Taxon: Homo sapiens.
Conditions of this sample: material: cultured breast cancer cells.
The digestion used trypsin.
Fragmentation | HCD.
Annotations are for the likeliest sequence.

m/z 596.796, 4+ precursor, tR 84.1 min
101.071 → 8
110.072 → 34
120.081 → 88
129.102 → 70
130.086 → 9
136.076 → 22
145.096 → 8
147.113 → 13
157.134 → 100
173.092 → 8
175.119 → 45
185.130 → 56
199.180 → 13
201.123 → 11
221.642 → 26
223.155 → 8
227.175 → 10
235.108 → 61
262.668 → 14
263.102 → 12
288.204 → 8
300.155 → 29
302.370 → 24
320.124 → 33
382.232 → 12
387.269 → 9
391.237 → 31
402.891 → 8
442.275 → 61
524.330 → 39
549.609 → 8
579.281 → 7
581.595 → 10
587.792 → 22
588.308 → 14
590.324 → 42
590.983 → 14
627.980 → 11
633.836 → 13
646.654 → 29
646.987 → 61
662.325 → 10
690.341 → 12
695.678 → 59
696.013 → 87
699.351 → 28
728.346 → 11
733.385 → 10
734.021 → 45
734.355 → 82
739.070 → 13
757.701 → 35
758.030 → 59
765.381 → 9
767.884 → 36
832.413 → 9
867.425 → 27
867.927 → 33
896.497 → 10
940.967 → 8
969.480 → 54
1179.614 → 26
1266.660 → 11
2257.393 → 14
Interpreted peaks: 101.071 = imm Q; 110.072 = imm H; 120.081 = imm F; 157.134 = a2; 175.119 = y1; 185.130 = b2; 235.108 = internal DF-CO; 262.668 = y4^2+; 263.102 = internal DF; 288.204 = y2; 300.155 = b3; 320.124 = internal DFG; 382.232 = y6-H2O^2+; 387.269 = y3; 391.237 = y6^2+; 524.330 = y4; 590.324 = y9^2+; 633.836 = y10^2+; 646.654 = y16^3+; 646.987 = y16^3+ isotope; 690.341 = y11-H2O^2+; 695.678 = y17^3+; 696.013 = y17^3+ isotope; 699.351 = y11^2+; 734.021 = y18^3+; 734.355 = y18^3+ isotope; 757.701 = y19^3+; 758.030 = y19^3+ isotope; 767.884 = y12^2+; 832.413 = b8-H2O; 867.425 = y14^2+; 867.927 = y14^2+ isotope; 896.497 = y7; 940.967 = y15^2+; 969.480 = y16^2+; 1179.614 = y9; 1266.660 = y10
Shortlist:
  LADFGFAQHMSPWDEKHVLR | 99%
Modifications: none
Theoretical neutral mass: 2383.1532 Da
Share of listed intensity explained: 75%
Bond coverage: 16 of 19
Protein match: Serine/threonine-protein kinase ULK3 (ULK3, Q6PHR2)
Position in protein: 155-174
Protein's organism: Homo sapiens
Residues whose order the peaks leave open: A7-Q8, P12-W13, E15-K16